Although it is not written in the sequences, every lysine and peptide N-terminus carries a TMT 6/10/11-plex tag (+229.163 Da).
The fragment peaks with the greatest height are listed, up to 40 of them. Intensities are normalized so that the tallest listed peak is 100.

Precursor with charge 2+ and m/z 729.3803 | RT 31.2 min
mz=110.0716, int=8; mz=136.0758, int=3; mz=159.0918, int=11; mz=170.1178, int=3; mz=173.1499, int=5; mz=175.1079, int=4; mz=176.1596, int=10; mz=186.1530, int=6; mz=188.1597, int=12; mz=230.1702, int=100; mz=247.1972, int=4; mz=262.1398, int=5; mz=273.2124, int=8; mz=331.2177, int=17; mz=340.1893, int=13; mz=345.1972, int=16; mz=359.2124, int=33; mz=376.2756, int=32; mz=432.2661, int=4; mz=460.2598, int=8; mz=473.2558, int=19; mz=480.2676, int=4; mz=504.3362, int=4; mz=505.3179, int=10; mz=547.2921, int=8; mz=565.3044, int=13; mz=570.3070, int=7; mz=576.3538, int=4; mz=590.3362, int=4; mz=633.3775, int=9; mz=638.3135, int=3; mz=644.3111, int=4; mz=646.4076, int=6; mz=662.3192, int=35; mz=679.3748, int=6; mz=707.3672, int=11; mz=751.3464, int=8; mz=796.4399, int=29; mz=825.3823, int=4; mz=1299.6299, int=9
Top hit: ETSDYGAEK
Certainty: firm, 99%
Not ruled out: none in contention
PTMs: only the fixed ones; Theoretical neutral mass: 1456.7451 Da; Error: +0.6 ppm; Explained intensity: 60%; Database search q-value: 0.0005; Source protein: Late embryogenesis abundant protein ECP63-like domain-containing protein (KIW84_031478, A0A9D4XRX4); Species: Pisum sativum
Interpreted peaks: [(136.0758, "immonium Y"), (230.1702, "whole tag"), (331.2177, "a1"), (359.2124, "b1"), (376.2756, "y1"), (432.2661, "a2"), (460.2598, "b2"), (505.3179, "y2"), (547.2921, "b3"), (576.3538, "y3"), (633.3775, "y4"), (644.3111, "b4-H2O"), (662.3192, "b4"), (796.4399, "y5"), (825.3823, "b5")]

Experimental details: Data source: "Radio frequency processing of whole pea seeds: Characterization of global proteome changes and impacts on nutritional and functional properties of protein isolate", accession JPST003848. The sample originates from Lathyrus oleraceus subsp. oleraceus. Sample details: material: seed protein isolate. The protease used was trypsin. Data were collected with HCD fragmentation on Q Exactive.